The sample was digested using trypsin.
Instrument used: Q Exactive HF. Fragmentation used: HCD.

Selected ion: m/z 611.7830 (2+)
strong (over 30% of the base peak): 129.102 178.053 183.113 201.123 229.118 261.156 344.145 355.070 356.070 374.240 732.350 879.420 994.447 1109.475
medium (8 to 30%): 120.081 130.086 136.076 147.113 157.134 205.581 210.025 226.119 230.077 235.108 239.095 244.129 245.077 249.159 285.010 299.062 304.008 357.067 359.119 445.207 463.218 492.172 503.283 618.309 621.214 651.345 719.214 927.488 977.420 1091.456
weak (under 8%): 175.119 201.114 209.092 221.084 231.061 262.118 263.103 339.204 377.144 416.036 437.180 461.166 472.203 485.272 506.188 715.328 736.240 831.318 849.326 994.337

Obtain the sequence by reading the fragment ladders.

Taking the precursor at m/z 611.7830 with its charge of 2+, we get a neutral mass of 1221.551 Da.

y ladder, read from the C-terminal end, beginning with water plus a proton (19.018):
y1 147.113: +128.095 = K
y2 261.156: +114.043 = N
y3 374.240: +113.084 = L/I
y4 503.283: +129.043 = E
y5 618.309: +115.026 = D
y6 732.350: +114.041 = N
y7 879.420: +147.070 = F
y8 994.447: +115.027 = D
y9 1109.475: +115.028 = D
Difference between MH+ and the last y ion: 113.08 = L/I

b series, read from the N-terminus, beginning at a proton (1.007):
b2 229.118: +228.111 = possibly D + L/I, or E + V, or M + P
b3 344.145: +115.027 = D
b(n) 849.326: +505.181 = a gap (residues unknown)
Subtracting water and the last b ion from MH+: 355.22 = a gap (residues unknown)

IDDFNDELNK, calculated mass 1221.551 Da, is the peptide that was matched. The steps do not tell L from I, so the letters chosen there are not shown by the ladders.

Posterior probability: 0.99
What each peak is: 147.113: y1 | 261.156: y2 | 374.240: y3 | 503.283: y4 | 618.309: y5 | 732.350: y6 | 879.420: y7 | 994.447: y8 | 1109.475: y9 | 229.118: b2 | 344.145: b3 | 849.326: b7 | 129.102: y1-18 | 130.086: y1-17 | 244.129: y2-17 | 485.272: y4-18 | 715.328: y6-17 | 977.420: y8-17 | 1091.456: y9-18 | 831.318: b7-18 | 201.123: a2 | 230.077: ND internal | 231.061: DD internal | 235.108: DF-28 internal | 245.077: DE internal | 262.118: FN internal | 263.103: DF internal | 359.119: NDE internal | 377.144: DFN internal | 472.203: NDEL internal | 492.172: DDFN internal | 506.188: FNDE internal | 120.081: Imm-F